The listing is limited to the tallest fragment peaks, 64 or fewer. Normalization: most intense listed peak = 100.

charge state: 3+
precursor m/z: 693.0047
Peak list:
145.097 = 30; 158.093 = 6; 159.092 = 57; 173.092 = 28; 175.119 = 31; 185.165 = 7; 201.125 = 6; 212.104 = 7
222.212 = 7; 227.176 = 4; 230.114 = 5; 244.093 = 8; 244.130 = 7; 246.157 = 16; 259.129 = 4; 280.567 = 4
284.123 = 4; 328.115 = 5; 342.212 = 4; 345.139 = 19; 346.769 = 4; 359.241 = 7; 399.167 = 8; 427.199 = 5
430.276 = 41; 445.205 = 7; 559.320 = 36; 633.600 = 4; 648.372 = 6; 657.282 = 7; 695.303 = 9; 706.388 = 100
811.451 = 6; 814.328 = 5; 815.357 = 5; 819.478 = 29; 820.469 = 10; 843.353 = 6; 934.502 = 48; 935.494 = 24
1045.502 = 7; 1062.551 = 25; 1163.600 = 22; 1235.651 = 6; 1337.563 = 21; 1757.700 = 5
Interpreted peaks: y6 = 706.388, W immonium = 159.092, y8 = 934.502, y4 = 430.276, y5 = 559.320, y1 = 175.119, a2 = 145.097, y7 = 819.478, b2 = 173.092, y9 = 1062.551, y10 = 1163.600, TQD internal = 345.139, y2 = 246.157, QD internal = 244.093, PDW internal = 399.167, b5 = 445.205, b7 = 657.282, NP internal = 212.104, b3 = 244.130, y3 = 359.241, y1-NH3 = 158.093, b8 = 843.353, TQ internal = 230.114, b5-H2O = 427.199, y3-NH3 = 342.212
Potential peptides:
- TAASNPDWATQDLFEAIAR [confident]
PTMs: none
Formula: C91H137N25O31
Precursor mass error: +0.5 ppm
Backbone bonds with an ion: 15 of 18
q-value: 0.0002
Observed mass: 2075.992 Da

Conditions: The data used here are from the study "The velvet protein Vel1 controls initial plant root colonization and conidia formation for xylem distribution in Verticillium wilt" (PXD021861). Sample organism: Verticillium dahliae JR2. Sample details: strain: JR2; material: mycelium; medium: potato dextrose medium; time: 72 h growth; extract: GFP-Trap affinity pull-down. Proteins were proteolysed with trypsin. Run on Q Exactive HF. Fragments with a clear isotope pattern were recalculated as singly charged ions.